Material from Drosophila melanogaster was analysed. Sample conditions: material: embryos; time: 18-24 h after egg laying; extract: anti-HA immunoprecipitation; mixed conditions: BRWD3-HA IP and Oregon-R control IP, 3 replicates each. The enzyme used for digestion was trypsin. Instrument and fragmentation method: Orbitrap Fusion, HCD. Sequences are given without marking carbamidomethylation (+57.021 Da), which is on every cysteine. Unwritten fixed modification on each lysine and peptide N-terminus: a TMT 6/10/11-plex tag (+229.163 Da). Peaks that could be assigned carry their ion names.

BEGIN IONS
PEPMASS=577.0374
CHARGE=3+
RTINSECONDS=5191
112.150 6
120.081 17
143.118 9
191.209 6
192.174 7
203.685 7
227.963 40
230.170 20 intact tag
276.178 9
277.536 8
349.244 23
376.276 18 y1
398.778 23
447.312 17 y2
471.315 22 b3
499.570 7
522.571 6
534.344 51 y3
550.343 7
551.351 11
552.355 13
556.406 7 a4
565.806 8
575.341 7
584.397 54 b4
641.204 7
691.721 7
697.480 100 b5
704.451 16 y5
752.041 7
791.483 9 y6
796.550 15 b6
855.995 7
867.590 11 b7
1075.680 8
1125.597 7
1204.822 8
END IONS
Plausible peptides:
* IAGIIVAASGISAK (high)
Modified residues: only the fixed ones; Chemical formula: C73[13C]8H143N17[15N]2O21; Precursor mass error: -0.7 ppm; Matched intensity: 56%; Bond coverage: 10 of 13; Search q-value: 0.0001; Protein: DNA replication licensing factor Mcm5 (Mcm5, Q9VGW6); Location: 146-159; Taxon: Drosophila melanogaster; Observed mass: 1728.090 Da; Order taken from the database: I1-G3, G10-I11